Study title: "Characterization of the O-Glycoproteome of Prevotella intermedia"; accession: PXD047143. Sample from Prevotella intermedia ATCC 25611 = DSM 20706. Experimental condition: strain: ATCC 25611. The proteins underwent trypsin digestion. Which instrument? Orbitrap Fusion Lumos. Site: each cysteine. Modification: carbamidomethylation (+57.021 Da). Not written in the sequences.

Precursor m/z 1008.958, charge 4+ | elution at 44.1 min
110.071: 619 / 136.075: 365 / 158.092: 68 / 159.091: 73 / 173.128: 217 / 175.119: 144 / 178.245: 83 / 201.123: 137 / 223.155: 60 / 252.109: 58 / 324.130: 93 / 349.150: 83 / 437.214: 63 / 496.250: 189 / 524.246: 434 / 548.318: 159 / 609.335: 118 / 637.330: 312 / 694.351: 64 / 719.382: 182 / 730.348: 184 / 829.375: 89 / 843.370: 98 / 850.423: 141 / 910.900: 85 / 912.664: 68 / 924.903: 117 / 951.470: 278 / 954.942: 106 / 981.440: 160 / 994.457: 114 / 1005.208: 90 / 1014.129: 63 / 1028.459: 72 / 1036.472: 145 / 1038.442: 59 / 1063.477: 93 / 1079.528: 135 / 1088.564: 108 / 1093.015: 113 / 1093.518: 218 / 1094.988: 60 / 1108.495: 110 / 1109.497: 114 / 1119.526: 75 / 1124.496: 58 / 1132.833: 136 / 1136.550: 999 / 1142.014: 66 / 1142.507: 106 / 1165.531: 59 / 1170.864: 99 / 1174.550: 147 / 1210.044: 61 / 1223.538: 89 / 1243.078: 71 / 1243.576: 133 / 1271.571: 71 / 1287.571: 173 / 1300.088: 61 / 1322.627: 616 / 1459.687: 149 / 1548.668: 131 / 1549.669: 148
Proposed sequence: SIADHIGGQDNYYNHYIYTGYQHWGQTMGNPLYR
Certainty: 99%
Modifications: none
Matched intensity: 88%
Cleavages seen: 25 of 33
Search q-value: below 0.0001
Neutral mass: 4031.803 Da
Order not shown by the fragments: S1-I2, A3-H5, G8-D10, T19-G20, P31-Y33
Annotated peaks: y10 1136.550, imm H 110.071, y11 1322.627, b5 524.246, imm Y 136.075, b6 637.330, y8 951.470, y18^2+ isotope 1093.518, a2 173.128, a5 496.250, y12^2+ 730.348, y6 719.382, b22^2+ 1287.571, b17^2+ 981.440, y4 548.318, y12 1459.687, b14 isotope 1549.669, y19^2+ 1174.550, y17^2+ 1036.472, y1 175.119, y7 850.423, b2 201.123, y28^3+ 1132.833, y9 1079.528, a12 1243.576, b14 1548.668, a6 609.335, b16^2+ 924.903, b10 994.457, b11 isotope 1109.497, y18^2+ 1093.015, b11 1108.495, y16^2+ 954.942, b20^2+ isotope 1142.507, b15^2+ 843.370, int ADH 324.130, b21^2+ 1223.538, int GYQ 349.150, y10-17 1119.526, imm W 159.091, y20^2+ 1243.078, b12 1271.571, y1-17 158.092, b20^2+ 1142.014, b7 694.351, int IADH 437.214, y21^2+ 1300.088, int NH 252.109, b29^3+ 1124.496